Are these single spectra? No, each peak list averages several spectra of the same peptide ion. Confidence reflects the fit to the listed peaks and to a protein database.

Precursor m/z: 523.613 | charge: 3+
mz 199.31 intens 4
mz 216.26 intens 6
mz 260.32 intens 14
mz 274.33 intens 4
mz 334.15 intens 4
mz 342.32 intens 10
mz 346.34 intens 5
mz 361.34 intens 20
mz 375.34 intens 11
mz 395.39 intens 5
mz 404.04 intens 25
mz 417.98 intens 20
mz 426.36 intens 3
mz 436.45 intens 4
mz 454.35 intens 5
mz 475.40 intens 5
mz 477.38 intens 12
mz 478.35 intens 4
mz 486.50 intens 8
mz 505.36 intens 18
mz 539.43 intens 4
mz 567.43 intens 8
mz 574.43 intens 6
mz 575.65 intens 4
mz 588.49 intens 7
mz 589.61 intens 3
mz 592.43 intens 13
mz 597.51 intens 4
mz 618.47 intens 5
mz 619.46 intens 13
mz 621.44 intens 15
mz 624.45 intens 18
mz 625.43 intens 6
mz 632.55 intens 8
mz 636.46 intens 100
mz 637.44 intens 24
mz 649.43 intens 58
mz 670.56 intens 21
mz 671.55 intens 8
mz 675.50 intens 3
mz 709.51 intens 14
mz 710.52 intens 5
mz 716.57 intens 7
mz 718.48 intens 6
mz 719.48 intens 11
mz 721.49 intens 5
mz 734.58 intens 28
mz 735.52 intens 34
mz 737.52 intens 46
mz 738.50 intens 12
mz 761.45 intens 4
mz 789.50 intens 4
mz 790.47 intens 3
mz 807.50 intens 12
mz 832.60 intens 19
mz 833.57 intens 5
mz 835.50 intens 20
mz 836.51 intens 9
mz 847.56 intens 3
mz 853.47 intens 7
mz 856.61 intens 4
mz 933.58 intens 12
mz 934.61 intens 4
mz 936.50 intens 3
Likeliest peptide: RQGYSGWM[+15.9949]TLLLK
Posterior probability: 98%
Modified residues: oxidation on M8; Monoisotopic mass: 1567.8181 Da; Explained intensity: 26%; Backbone bonds with an ion: 7 of 12; Order not shown by the fragments: R1-G3, M8-T9, L12-K13
Peak labels: [(260.32, "y2"), (486.50, "y4"), (734.58, "y6"), (342.32, "b3"), (505.36, "b4"), (592.43, "b5"), (649.43, "b6"), (835.50, "b7"), (716.57, "y6-H2O"), (574.43, "b5-H2O"), (477.38, "a4"), (836.51, "b7 M+1")]

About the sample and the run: Taxon: Zea mays. Fragmentation was carried out by HCD. Fragment masses are of low resolution, good to about 0.5 m/z.